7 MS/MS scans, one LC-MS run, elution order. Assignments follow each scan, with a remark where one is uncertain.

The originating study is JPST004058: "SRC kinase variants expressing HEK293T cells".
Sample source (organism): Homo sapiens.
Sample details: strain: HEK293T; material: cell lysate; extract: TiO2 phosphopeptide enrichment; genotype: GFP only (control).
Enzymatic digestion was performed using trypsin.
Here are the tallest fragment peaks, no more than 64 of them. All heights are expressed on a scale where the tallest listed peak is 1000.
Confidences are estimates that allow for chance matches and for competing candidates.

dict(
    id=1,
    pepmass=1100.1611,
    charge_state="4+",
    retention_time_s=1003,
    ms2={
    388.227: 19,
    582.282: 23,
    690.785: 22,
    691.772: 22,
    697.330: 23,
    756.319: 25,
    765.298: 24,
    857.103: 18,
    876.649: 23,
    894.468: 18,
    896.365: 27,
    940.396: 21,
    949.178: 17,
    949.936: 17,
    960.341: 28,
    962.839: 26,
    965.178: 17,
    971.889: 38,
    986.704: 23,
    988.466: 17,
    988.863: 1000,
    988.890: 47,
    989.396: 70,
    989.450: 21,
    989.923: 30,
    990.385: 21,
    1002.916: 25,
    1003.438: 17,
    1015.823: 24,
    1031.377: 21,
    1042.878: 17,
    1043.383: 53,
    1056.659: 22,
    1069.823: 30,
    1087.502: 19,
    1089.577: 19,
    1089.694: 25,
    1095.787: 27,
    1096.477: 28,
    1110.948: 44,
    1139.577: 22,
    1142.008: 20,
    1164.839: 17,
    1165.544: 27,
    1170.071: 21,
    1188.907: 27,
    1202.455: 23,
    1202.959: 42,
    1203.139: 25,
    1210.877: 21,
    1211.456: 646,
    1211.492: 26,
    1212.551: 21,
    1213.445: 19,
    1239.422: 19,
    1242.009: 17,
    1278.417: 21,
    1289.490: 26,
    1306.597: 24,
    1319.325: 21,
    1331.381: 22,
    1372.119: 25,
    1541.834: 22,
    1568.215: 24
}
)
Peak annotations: none made
Sequence: not identified

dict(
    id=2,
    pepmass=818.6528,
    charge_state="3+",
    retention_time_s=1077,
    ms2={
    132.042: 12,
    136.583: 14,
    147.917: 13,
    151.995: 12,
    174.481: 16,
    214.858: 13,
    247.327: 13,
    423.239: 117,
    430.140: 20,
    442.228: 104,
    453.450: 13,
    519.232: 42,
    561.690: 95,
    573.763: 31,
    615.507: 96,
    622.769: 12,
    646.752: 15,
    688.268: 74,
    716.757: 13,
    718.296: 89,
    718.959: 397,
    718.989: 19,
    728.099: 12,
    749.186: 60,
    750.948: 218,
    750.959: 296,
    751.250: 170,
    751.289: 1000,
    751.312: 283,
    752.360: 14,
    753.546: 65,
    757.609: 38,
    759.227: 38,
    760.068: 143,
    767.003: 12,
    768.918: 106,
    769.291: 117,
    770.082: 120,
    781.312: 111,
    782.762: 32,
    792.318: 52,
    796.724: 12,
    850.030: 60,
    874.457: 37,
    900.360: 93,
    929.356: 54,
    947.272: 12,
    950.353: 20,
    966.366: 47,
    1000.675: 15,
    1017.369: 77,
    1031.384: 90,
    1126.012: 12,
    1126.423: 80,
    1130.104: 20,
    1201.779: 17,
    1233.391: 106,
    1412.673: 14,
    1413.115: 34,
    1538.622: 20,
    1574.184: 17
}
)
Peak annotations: none made
Sequence: no reliable match

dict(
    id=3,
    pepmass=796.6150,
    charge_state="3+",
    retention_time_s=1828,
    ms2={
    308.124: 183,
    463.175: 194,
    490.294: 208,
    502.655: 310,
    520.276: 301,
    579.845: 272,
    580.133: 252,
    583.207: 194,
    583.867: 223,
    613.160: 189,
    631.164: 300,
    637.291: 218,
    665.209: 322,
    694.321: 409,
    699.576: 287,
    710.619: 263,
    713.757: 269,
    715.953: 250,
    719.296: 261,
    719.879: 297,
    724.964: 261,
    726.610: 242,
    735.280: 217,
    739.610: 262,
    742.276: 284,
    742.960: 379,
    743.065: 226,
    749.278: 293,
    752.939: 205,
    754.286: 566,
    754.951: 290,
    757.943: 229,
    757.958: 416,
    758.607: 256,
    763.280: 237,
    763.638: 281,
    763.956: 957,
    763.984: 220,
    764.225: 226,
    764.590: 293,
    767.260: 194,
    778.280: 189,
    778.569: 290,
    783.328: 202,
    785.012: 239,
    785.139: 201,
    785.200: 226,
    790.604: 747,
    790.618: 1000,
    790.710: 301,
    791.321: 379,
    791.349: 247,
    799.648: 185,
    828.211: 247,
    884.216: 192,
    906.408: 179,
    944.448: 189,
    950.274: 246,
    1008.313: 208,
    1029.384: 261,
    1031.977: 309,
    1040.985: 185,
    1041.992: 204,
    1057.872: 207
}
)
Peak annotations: none made
Sequence: unidentified

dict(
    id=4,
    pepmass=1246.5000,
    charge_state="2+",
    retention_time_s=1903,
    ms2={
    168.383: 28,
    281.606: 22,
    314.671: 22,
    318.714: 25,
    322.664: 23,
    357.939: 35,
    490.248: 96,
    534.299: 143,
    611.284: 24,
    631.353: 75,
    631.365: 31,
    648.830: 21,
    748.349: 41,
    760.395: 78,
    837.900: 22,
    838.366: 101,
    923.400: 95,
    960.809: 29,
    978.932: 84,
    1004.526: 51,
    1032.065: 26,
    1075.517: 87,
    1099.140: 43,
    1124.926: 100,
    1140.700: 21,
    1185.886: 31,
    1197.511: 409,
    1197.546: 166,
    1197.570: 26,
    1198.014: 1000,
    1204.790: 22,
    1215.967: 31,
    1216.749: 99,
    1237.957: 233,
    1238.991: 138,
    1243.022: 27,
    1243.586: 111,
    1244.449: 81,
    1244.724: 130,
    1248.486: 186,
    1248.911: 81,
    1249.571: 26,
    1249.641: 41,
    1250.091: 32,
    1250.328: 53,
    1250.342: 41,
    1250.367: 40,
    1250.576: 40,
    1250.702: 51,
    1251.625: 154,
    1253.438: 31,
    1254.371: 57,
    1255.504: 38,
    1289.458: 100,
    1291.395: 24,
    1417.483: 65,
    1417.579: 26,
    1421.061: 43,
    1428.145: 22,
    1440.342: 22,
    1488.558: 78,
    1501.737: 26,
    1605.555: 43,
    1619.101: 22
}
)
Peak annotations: none made
Sequence: no confident match

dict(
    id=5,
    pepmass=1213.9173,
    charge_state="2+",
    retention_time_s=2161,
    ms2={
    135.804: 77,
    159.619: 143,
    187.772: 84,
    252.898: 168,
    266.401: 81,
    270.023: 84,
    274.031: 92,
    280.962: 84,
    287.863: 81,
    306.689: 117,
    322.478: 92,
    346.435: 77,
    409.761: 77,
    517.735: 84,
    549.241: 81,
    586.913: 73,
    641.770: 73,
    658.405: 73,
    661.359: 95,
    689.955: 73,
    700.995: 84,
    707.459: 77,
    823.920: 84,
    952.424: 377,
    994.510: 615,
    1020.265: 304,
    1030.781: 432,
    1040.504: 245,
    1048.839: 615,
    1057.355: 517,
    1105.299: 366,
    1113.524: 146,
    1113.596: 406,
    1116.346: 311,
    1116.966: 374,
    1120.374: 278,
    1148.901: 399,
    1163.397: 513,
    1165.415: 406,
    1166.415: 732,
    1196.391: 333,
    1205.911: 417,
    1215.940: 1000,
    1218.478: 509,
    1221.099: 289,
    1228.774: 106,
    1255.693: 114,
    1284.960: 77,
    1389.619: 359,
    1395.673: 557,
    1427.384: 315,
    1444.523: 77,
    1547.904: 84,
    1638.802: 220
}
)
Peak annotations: none made
Sequence: no confident match

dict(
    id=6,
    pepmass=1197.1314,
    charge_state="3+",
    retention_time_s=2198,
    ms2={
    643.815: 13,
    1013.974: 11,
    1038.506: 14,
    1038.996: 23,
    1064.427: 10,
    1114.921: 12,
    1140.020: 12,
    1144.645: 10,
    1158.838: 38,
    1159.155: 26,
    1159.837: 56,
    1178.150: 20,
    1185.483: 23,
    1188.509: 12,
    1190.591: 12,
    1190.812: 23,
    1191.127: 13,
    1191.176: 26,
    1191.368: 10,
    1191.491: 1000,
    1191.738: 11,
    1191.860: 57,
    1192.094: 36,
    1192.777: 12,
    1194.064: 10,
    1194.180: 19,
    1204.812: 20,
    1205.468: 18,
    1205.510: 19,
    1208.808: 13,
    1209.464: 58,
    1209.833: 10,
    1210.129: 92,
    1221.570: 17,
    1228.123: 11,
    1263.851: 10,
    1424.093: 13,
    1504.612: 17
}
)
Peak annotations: none made
Sequence: no confident match

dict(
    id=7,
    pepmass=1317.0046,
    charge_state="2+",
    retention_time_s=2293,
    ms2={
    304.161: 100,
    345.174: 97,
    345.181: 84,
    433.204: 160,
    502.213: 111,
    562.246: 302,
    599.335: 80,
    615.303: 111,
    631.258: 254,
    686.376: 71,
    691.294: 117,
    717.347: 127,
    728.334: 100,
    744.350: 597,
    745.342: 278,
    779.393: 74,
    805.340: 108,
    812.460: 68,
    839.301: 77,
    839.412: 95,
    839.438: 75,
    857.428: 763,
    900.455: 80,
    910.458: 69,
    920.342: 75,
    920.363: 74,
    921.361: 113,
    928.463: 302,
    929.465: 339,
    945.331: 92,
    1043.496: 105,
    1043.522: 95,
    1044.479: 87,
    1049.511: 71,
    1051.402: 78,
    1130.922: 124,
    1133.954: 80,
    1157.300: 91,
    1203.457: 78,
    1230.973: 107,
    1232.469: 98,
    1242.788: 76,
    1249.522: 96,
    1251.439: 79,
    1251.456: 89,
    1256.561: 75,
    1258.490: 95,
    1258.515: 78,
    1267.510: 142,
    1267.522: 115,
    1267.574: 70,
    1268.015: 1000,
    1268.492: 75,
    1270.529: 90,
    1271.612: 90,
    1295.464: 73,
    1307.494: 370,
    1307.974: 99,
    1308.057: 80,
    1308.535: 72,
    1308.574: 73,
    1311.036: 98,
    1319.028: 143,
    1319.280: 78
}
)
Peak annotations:
- 304.161: y2+ +ER
- 433.204: y3+ +E
- 562.246: y4+ +E
- 691.294: y5+ +E
- 805.340: y6+ +N
- 920.363: y7+ +D
- 502.213: b5+
- 631.258: b6+ +E
- 744.350: b7+ +I
- 857.428: b8+ +L
- 928.463: b9+ +A
- 1043.496: b10+ +D
- 839.301: y14-H3PO4++
- 839.412: b8-H2O+
- 910.458: b9-H2O+
- 1267.510: precursor-H3PO4++
- 1307.494: precursor-H2O++
- 1307.974: precursor-NH3++
- 921.361: y7+ isotope
- 929.465: b9+ isotope
- 1268.015: precursor-H3PO4++ isotope
Sequence: GDSIEEILADS[+79.9663]EDEEDNEEEER via the M+1 peak [fairly high, 90%]
Modified residues: phosphorylation on S11